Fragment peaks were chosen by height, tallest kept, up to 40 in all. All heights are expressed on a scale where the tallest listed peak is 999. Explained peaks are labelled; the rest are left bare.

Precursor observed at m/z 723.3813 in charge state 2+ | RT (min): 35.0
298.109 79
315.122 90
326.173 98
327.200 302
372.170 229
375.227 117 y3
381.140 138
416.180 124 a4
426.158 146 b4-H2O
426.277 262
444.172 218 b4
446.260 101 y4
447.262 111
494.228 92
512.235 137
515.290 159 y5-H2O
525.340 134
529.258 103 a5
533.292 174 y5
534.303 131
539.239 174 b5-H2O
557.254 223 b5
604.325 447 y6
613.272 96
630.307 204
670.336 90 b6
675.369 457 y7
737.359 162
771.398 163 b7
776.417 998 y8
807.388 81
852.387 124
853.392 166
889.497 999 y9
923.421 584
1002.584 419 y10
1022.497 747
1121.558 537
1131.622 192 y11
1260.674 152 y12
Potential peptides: {"GQEEIITAASADLK": "99%"}
Mods: none
Chemical formula: C61H104N16O24
Theoretical neutral mass: 1444.7409 Da
Mass error: +4.9 ppm
Intensity explained: 55%
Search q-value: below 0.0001
Protein: YjgP/YjgQ family membrane permease (CCNA_01214, A0A0H3C6S8)
Location: 192-205
Protein's organism: Caulobacter vibrioides
Precursor neutral mass: 1444.748 Da

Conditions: This one is from Caulobacter vibrioides NA1000. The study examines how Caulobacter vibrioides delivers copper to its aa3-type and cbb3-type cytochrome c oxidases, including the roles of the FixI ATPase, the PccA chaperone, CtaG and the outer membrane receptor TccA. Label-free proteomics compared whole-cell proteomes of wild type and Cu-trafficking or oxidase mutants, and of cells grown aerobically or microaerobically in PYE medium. Sample details: strain: NA1000; material: whole cells. The digesting enzyme was trypsin. Tandem mass spectra were obtained on timsTOF Pro.